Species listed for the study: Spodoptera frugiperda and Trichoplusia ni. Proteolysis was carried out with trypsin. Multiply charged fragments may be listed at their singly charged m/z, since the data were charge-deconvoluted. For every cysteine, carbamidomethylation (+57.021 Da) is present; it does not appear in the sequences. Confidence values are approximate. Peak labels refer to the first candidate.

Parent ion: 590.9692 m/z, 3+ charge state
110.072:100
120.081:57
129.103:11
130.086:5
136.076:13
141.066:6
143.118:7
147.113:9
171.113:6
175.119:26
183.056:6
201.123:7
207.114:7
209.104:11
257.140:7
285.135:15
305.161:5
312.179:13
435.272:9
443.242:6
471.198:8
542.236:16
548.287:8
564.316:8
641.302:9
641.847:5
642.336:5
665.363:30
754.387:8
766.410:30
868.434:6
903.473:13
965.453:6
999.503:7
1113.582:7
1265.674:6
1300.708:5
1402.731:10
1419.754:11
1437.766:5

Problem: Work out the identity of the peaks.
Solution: y1 at 175.119; y3 at 435.272; y4 at 564.316; y5 at 665.363; y6 at 766.410; y7 at 903.473; y11 at 1300.708; y12 at 1437.766; b4 at 471.198; b5 at 542.236; b6 at 641.302; b7 at 754.387; b8 at 868.434; y2-NH3 at 305.161; y8-H2O at 999.503; y9-NH3 at 1113.582; y11-H2O^2 at 641.847; y11-NH3^2 at 642.336; y12-H2O at 1419.754; int(AV-CO) at 143.118; int(AV) at 171.113; int(HA) at 209.104; int(FH-CO) at 257.140; int(FH) at 285.135; imm H at 110.072; imm F at 120.081

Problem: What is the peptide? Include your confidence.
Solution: ADFHAVLNHTTEIFR
Confidence: 0.99
Close rivals: none in contention